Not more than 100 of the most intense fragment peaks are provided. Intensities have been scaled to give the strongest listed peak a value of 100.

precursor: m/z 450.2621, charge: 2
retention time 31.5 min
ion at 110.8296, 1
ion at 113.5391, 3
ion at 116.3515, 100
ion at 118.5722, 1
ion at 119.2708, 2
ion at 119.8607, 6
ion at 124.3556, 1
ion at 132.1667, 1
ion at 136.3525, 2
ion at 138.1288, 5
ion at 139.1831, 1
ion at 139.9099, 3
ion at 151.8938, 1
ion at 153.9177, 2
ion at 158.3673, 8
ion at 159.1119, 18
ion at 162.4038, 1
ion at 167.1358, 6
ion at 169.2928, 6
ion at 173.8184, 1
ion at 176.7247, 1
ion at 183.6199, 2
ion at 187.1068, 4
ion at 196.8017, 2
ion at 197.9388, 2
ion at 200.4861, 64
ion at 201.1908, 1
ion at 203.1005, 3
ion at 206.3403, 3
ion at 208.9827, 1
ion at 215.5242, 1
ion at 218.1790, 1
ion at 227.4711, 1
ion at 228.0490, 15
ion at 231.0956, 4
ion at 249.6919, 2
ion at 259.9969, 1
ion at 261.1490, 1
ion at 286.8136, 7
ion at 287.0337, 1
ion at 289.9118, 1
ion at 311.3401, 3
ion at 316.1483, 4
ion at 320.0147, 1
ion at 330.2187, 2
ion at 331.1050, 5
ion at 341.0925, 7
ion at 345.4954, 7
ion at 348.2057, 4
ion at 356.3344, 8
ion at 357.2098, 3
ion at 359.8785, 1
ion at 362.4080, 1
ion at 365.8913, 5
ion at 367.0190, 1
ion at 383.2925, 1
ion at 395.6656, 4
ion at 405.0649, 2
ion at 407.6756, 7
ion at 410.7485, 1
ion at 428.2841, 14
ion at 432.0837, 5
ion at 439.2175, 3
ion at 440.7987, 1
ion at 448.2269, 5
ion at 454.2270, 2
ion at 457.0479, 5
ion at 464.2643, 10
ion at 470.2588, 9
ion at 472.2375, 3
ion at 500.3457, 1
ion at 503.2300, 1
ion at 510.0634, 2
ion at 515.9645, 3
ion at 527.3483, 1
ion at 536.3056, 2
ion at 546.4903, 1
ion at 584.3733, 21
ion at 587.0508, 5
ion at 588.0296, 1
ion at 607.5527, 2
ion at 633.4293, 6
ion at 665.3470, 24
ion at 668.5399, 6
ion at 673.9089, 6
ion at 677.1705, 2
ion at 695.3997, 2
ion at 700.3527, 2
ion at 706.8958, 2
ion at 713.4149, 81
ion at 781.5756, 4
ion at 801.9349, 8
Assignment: SVEGVPLAK - very likely
Molecular formula: C40H70N10O13; Mass error: -3.0 ppm; Intensity explained: 26%; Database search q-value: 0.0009; Residues whose order the peaks leave open: S1-V2, P6-K9
Peak assignments: 428.2841 is y4, 527.3483 is y5, 584.3733 is y6, 713.4149 is y7, 357.2098 is y7^2+, 187.1068 is b2, 316.1483 is b3, 472.2375 is b5, 695.3997 is y7-H2O, 348.2057 is y7-H2O^2+, 454.2270 is b5-H2O, 159.1119 is a2

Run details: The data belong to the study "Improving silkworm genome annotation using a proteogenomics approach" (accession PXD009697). The sample was obtained from Bombyx mori. Proteogenomic reannotation of the silkworm genome using about 9.8 million mass spectra pooled from earlier proteomics analyses of many silkworm tissues (silk glands, gonads, head, brain, endocrine glands, hemolymph, fat body, embryo) of domestic silkworm and posterior silk gland of wild silkworm. Spectra were searched to find new genes, splice variants and corrected gene models. The digesting enzyme was trypsin. Instrument | LTQ Orbitrap.